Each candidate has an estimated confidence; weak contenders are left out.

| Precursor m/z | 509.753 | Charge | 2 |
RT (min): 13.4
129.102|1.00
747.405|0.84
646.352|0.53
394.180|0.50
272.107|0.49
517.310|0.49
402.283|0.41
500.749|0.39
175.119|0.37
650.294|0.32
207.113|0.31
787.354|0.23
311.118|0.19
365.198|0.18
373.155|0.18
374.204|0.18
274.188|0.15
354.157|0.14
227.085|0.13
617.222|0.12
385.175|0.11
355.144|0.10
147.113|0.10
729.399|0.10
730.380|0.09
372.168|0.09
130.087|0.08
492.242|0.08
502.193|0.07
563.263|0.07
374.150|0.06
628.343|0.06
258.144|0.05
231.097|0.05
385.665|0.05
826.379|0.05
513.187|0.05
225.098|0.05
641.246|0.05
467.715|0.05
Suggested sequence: C(pyrocam)KTEDKVR - 75%
Neutral mass: 1017.491 Da
Fragment matches:
175.119,y1+
274.188,y2+
402.283,y3+
517.310,y4+
646.352,y5+
747.405,y6+
374.204,y6++
272.107,b2+
373.155,b3+
502.193,b4+
617.222,b5+
628.343,y5-H2O+
730.380,y6-NH3+
365.198,y6-H2O++
355.144,b3-H2O+
826.379,b7-H2O+
500.749,prec-H2O++
231.097,TE internal

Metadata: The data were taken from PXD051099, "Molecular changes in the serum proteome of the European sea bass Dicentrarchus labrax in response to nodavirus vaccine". The specimen is from Dicentrarchus labrax. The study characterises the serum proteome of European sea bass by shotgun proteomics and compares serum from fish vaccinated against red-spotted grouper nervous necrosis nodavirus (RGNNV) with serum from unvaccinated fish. Experimental condition: material: blood serum. Digestion of the proteins employed trypsin. Spectrometer: Orbitrap Exploris 480.